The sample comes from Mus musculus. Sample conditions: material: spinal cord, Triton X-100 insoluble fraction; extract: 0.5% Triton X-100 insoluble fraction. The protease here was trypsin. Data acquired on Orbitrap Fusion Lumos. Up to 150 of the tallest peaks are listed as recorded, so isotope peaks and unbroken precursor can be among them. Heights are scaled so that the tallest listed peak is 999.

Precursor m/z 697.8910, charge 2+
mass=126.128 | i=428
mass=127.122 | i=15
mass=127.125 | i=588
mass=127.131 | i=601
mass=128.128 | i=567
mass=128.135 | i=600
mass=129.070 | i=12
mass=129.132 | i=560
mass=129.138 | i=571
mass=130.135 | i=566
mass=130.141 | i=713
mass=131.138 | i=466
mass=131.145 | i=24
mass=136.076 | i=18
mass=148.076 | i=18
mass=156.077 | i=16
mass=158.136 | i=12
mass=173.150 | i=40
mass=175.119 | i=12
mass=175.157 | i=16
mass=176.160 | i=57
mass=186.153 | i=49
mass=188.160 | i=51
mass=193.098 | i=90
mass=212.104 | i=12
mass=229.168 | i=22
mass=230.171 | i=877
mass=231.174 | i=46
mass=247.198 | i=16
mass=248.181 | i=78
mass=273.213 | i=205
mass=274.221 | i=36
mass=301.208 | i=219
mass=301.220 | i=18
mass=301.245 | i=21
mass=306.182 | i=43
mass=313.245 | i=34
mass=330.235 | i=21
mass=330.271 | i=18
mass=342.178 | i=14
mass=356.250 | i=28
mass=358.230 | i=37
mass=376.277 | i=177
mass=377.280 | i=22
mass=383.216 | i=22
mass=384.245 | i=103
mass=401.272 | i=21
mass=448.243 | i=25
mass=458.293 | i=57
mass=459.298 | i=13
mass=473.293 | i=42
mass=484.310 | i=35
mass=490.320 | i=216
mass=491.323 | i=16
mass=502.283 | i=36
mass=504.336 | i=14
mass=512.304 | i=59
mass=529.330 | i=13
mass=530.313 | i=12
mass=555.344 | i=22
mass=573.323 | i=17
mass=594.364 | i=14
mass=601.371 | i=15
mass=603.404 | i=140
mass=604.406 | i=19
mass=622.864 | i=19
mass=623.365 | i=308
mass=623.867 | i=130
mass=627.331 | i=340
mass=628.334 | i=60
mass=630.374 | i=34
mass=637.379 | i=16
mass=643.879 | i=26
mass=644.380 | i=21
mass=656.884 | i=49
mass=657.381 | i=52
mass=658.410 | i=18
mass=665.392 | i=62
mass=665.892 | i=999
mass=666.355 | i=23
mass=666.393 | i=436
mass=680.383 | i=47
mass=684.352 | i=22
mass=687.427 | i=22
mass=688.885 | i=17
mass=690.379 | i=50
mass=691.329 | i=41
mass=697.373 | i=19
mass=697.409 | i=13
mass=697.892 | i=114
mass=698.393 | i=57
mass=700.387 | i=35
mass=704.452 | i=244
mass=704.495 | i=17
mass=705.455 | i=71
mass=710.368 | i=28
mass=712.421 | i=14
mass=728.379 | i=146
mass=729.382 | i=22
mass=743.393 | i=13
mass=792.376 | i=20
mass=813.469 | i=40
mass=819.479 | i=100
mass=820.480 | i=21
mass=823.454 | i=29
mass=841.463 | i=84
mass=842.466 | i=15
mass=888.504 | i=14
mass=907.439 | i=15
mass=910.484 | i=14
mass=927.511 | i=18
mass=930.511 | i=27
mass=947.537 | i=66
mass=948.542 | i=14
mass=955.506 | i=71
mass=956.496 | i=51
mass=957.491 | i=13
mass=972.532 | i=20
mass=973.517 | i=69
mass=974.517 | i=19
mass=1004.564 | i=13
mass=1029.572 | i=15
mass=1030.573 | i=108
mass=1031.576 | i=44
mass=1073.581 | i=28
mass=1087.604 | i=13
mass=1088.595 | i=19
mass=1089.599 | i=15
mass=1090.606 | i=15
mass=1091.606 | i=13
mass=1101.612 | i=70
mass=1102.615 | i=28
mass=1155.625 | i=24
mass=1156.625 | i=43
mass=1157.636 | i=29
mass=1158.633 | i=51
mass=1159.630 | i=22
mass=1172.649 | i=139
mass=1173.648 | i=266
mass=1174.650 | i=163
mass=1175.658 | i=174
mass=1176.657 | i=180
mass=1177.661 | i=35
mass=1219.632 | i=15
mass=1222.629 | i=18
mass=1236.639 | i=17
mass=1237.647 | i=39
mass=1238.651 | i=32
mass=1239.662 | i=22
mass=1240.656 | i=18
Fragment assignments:
mz,ion
376.277,y1 +K[+229.1629]
490.320,y2 +N
603.404,y3 +I
704.452,y4 +T
819.479,y5 +D
947.537,y6 +Q
301.208,b1 +[+229.1629]-A
448.243,b2 +M[+15.9949]
691.329,b4 +QD
792.376,b5 +T
473.293,y2-NH3
687.427,y4-NH3
930.511,y6-NH3
1030.573,y7-CH4SO
384.245,b2-CH4SO
512.304,b3-CH4SO
627.331,b4-CH4SO
728.379,b5-CH4SO
841.463,b6-CH4SO
955.506,b7-CH4SO
273.213,a1
665.892,parent-CH4SO^2
688.885,parent-H2O^2
697.892,parent^2
230.171,whole tag
126.128,reporter ion
127.122,reporter ion
127.125,reporter ion
127.131,reporter ion
128.128,reporter ion
128.135,reporter ion
129.132,reporter ion
129.138,reporter ion
130.135,reporter ion
130.141,reporter ion
131.138,reporter ion
131.145,reporter ion
231.174,whole tag iso1
377.280,y1 iso1
491.323,y2 iso1
604.406,y3 iso1
628.334,b4-CH4SO iso1
666.393,parent-CH4SO^2 iso1
698.393,parent^2 iso1
705.455,y4 iso1
729.382,b5-CH4SO iso1
820.480,y5 iso1
842.466,b6-CH4SO iso1
948.542,y6 iso1
1031.576,y7-CH4SO iso1
Candidate: [+229.1629]-AM[+15.9949]QDTINK[+229.1629]
Posterior probability: 0.99
Modifications: a TMT 6/10/11-plex tag on the N-terminus, oxidation on M2 and a TMT 6/10/11-plex tag on K8
Precursor mass error: +2.4 ppm
Explained intensity: 74%
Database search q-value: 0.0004
Protein match: Neurofilament light polypeptide (Nefl, P08551)
Location: 347-354
Neutral mass: 1393.767 Da
Peptide ends: one end was not made by the enzyme
Order not shown by the fragments: none